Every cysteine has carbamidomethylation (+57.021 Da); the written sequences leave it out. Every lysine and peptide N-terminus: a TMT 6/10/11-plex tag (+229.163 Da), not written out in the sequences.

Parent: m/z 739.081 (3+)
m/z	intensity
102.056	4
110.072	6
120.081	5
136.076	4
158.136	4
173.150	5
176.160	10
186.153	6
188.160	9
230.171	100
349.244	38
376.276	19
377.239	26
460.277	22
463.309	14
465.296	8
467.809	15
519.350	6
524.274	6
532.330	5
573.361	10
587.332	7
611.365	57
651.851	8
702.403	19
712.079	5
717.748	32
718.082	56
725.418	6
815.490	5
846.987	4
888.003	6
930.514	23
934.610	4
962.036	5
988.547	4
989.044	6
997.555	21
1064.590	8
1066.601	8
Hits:
1) FM(ox)IELDGTENKSK (very strong)
Backbone bonds with an ion: 8 of 12
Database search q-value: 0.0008
Source protein: Beta-enolase (Eno3, P21550)
Residues: 93-105
Species: Mus musculus
Observed mass: 2214.221 Da
Assignments:
102.056,Imm-E
120.081,Imm-F
230.171,tag ion
349.244,a1
376.276,y1
377.239,b1
460.277,b2-64
463.309,y2
467.809,y4^2
524.274,b2
532.330,y5^2
573.361,b3-64
611.365,y7^2
702.403,b4-64
717.748,precursor-64^3
718.082,precursor-64^3 iso1
725.418,y9^2
815.490,b5-64
930.514,b6-64
934.610,y4

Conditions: Source organism: Mus musculus. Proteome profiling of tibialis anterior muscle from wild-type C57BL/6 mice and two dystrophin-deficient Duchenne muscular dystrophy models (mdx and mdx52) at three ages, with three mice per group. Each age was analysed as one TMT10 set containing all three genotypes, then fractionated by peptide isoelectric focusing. Conditions of this sample: strain: C57BL/6 background; material: tibialis anterior muscle; health: mixed: healthy and Duchenne muscular dystrophy models; time: 80 weeks of age; multiplexed genotypes: wild type, mdx, mdx52 (3 mice each); fraction: IEF fraction 66. Proteins were cut into peptides with trypsin. Fragmentation by HCD; spectra measured on Q Exactive.